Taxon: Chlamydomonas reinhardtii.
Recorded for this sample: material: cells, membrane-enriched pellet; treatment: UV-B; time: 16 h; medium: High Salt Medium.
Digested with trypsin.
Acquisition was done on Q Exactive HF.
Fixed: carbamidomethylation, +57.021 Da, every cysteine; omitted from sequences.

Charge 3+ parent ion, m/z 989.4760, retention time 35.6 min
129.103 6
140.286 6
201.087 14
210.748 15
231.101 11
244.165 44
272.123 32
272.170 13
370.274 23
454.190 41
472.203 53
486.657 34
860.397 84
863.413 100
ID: EAAEAVPVKPAAGDLCTIM[Oxidation]YTSGTTGDPK - 60%
Observed mass: 2965.406 Da
Peak identities: 129.103 (y1-18), 201.087 (b2), 244.165 (y2), 272.123 (b3), 454.190 (b5-18), 472.203 (b5), 863.413 (y9)